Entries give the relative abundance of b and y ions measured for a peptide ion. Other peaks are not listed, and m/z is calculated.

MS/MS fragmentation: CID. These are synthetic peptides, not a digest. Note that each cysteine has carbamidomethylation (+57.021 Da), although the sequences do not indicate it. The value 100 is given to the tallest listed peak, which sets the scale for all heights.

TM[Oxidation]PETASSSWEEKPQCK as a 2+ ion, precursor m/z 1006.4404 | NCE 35
475.19 3% (b4) / 532.25 22% (y4) / 660.35 9% (y5) / 718.83 3% (y12++) / 769.35 4% (y13++) / 789.39 8% (y6) / 882.40 100% (y15++) / 908.37 1% (b9) /
918.43 5% (y7) / 1104.51 9% (y8) / 1191.55 5% (y9) / 1223.49 3% (b11) / 1278.58 6% (y10) / 1352.53 3% (b12) / 1365.61 9% (y11) / 1436.65 6% (y12) /
1480.63 5% (b13) / 1537.70 4% (y13) / 1763.79 8% (y15)

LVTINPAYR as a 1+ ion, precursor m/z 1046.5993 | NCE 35
338.18 3% (y2) / 409.22 2% (y3) / 427.29 2% (b4) / 506.27 100% (y4) / 541.33 14% (b5) / 620.32 31% (y5) / 709.42 6% (b7) / 733.40 35% (y6) /
834.45 21% (y7) / 872.49 14% (b8) / 933.52 12% (y8)

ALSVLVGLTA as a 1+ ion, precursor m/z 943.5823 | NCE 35
361.21 3% (y4) / 460.28 4% (y5) / 484.31 6% (b5) / 573.36 12% (y6) / 583.38 17% (b6) / 640.40 16% (b7) / 672.43 4% (y7) / 753.49 59% (b8) /
854.53 100% (b9) / 872.55 3% (y9)

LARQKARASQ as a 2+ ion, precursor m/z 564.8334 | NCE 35
234.11 3% (y2) / 341.23 24% (b3) / 412.76 32% (b7++) / 448.28 15% (b8++) / 461.25 9% (y4) / 469.29 18% (b4) / 472.77 100% (y8++) / 491.80 32% (b9++) /
508.29 9% (y9++) / 532.28 21% (y5) / 597.38 9% (b5) / 660.38 15% (y6) / 668.42 6% (b6) / 788.44 41% (y7)

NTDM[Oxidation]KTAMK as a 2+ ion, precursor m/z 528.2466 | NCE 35
216.10 27% (b2) / 278.15 15% (y2) / 331.12 12% (b3) / 349.19 23% (y3) / 354.16 4% (b6++) / 363.19 19% (y6++) / 389.67 4% (b7++) / 420.70 38% (y7++) /
450.24 42% (y4) / 455.19 8% (b8++) / 471.23 100% (y8++) / 478.16 19% (b4) / 578.33 15% (y5) / 606.26 8% (b5) / 707.30 15% (b6) / 725.37 50% (y6) /
778.34 19% (b7) / 840.40 77% (y7) / 909.38 46% (b8)

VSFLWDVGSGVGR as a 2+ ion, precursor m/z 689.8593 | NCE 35
232.14 17% (y2) / 316.18 20% (y7++) / 331.21 5% (y3) / 334.18 13% (b3) / 388.23 24% (y4) / 447.26 23% (b4) / 475.26 27% (y5) / 523.27 2% (y10++) /
532.28 88% (y6) / 596.81 28% (y11++) / 631.35 34% (y7) / 633.34 24% (b5) / 640.33 4% (y12++) / 746.38 75% (y8) / 748.37 20% (b6) / 847.43 31% (b7) /
904.46 14% (b8) / 932.46 100% (y9) / 991.49 10% (b9) / 1045.54 18% (y10) / 1048.51 4% (b10) / 1147.58 26% (b11) / 1192.61 5% (y11) / 1204.60 4% (b12)

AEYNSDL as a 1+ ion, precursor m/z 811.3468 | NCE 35
247.13 2% (y2) / 334.16 3% (y3) / 364.15 7% (b3) / 448.20 18% (y4) / 478.19 25% (b4) / 565.23 43% (b5) / 611.27 58% (y5) / 680.25 100% (b6) /
740.31 3% (y6)

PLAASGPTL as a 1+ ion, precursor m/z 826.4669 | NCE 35
282.18 23% (b3) / 330.20 43% (y3) / 353.22 41% (b4) / 387.22 28% (y4) / 440.25 65% (b5) / 474.26 81% (y5) / 497.27 42% (b6) / 545.29 69% (y6) /
594.32 12% (b7) / 616.33 57% (y7) / 695.37 100% (b8) / 729.41 17% (y8)

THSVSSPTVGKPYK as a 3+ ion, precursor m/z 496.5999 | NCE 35
204.12 1% (y3++) / 239.11 40% (b2) / 296.68 2% (y5++) / 326.15 5% (b3) / 346.21 9% (y6++) / 348.67 2% (b7++) / 399.19 4% (b8++) / 407.23 13% (y3) /
425.21 3% (b4) / 445.26 25% (y8++) / 448.73 1% (b9++) / 477.24 1% (b10++) / 488.78 3% (y9++) / 512.25 1% (b5) / 532.29 11% (y10++) / 535.32 3% (y4) /
581.83 30% (y11++) / 592.35 39% (y5) / 599.28 13% (b6) / 625.34 100% (y12++) / 671.34 10% (b13++) / 691.41 18% (y6) / 693.87 2% (y13++) / 792.46 7% (y7) /
797.38 7% (b8) / 889.51 6% (y8) / 896.45 2% (b9) / 1063.58 3% (y10)

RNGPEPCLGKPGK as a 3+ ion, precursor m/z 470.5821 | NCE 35
147.11 1% (y1) / 204.13 1% (y2) / 213.12 2% (b4++) / 243.66 1% (y5++) / 271.15 3% (b2) / 277.64 2% (b5++) / 300.20 5% (y6++) / 301.19 16% (y3) /
326.16 5% (b6++) / 328.17 12% (b3) / 380.21 3% (y7++) / 406.18 15% (b7++) / 425.23 4% (b4) / 429.28 93% (y4) / 462.72 12% (b8++) / 486.30 39% (y5) /
491.23 2% (b9++) / 541.79 2% (y10++) / 554.27 100% (b5) / 555.28 27% (b10++) / 570.30 2% (y11++) / 599.39 28% (y6) / 627.32 2% (y12++) / 632.32 6% (b12++) /
651.32 2% (b6) / 759.42 8% (y7) / 811.35 8% (b7) / 856.47 12% (y8) / 924.44 2% (b8) / 981.46 1% (b9)

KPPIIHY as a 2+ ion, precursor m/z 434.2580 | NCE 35
182.08 12% (y1) / 226.15 8% (b2) / 319.14 10% (y2) / 321.68 11% (y5++) / 343.72 31% (b6++) / 370.21 100% (y6++) / 545.31 2% (y4) / 549.38 13% (b5) /
642.36 38% (y5) / 686.43 14% (b6) / 739.41 58% (y6)

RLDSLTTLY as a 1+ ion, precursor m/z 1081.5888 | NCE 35
385.22 80% (b3) / 472.25 10% (b4) / 585.34 7% (b5) / 610.34 1% (y5) / 686.38 8% (b6) / 787.43 24% (b7) / 812.40 2% (y7) / 900.51 100% (b8)